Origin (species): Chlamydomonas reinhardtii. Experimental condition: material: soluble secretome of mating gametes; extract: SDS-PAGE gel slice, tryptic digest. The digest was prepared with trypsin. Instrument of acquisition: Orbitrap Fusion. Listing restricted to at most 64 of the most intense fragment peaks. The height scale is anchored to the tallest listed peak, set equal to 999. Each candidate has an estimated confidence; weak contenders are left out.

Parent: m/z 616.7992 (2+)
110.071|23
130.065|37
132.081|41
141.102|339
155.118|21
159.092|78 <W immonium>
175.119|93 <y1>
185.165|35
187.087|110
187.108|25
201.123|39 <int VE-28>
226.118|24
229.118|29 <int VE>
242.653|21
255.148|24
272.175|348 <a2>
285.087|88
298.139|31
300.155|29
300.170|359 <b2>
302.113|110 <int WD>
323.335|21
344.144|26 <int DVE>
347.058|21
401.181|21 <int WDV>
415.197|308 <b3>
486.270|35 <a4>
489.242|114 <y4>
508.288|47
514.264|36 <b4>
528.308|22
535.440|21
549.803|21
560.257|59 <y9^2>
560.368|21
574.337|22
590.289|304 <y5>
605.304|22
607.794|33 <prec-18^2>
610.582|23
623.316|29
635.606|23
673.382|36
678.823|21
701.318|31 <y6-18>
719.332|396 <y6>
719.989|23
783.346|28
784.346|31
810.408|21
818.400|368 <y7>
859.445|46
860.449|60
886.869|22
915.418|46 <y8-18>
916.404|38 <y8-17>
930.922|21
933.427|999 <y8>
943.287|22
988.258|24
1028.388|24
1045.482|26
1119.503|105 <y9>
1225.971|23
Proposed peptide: LWDVETGQER
Estimated probability: 99%
Elemental formula: C53H81N15O19
Calculated mass: 1231.5833 Da
Precursor mass error: +0.4 ppm
Matched intensity: 72%
Bond coverage: 7 of 9
Observed mass: 1231.584 Da
Order not fixed by the main ion series: G7-E9